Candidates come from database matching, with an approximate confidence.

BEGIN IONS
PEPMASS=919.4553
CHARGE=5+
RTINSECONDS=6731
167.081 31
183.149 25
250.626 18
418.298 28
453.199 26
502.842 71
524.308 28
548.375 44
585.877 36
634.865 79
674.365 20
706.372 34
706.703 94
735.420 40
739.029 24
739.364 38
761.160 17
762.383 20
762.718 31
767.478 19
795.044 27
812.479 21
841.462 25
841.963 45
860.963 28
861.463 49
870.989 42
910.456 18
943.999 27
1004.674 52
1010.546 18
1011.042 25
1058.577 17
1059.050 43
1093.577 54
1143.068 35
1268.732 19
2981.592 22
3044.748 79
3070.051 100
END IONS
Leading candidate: [+304.2071]-IAK[+304.2071]T[+79.9663]PS[+79.9663]PPEEPSPLPS[+79.9663]PTAS[+79.9663]PNHTLAPASPAPVRPR
Reliability: 25%
Alternatives: [+304.2071]-IAK[+304.2071]T[+79.9663]PS[+79.9663]PPEEPS[+79.9663]PLPSPTAS[+79.9663]PNHTLAPASPAPVRPR [10%]; [+304.2071]-IAK[+304.2071]T[+79.9663]PS[+79.9663]PPEEPS[+79.9663]PLPS[+79.9663]PTASPNHTLAPASPAPVRPR [10%]; another sequence or form [55%]
Neutral mass: 4592.240 Da
Explained peaks under the best match:
mz,ion
418.298,b1
453.199,internal PPEE
502.842,b4-H3PO4++
524.308,y10++
634.865,b6-H3PO4++
706.372,y20+++
735.420,y14++
860.963,b10-H3PO4++
861.463,b10-H3PO4++ iso1
1004.674,b4-H3PO4
1059.050,y20++
1268.732,b6-H3PO4

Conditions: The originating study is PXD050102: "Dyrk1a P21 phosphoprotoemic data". Sample: Mus musculus. Experimental condition: material: whole brain; time: postnatal day 21; extract: phosphopeptide immunoaffinity enrichment. Peptides were generated by digestion with trypsin. Setup: Orbitrap Fusion, HCD.